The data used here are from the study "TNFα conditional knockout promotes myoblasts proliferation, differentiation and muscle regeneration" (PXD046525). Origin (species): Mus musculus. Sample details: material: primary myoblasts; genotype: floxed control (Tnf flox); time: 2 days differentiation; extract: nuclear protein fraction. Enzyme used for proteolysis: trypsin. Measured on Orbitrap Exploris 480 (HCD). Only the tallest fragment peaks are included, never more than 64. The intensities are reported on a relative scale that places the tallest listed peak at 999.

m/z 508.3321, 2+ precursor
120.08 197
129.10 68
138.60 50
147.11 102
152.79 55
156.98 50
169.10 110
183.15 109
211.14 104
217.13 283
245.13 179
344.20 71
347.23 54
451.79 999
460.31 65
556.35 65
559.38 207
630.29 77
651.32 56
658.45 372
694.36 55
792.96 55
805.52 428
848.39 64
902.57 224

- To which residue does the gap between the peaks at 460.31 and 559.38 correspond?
  Subtraction gives 99.07, which matches the residue mass of valine (V) (99.07).

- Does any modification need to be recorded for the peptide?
  No reportable modification.

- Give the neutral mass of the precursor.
  A neutral mass of 1014.650 Da follows from (m/z − 1.00728) × 2.

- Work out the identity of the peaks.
  147.11 y1; 347.23 y3; 460.31 y4; 559.38 y5; 658.45 y6; 805.52 y7; 902.57 y8; 451.79 y8++; 211.14 b2; 556.35 b5; 129.10 y1-H2O; 183.15 a2; 217.13 int(PF-CO); 245.13 int(PF); 344.20 int(PFV); 120.08 imm F

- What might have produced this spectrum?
  IPFVVLSLK (confidence 0.99)

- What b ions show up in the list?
  b2 and b5.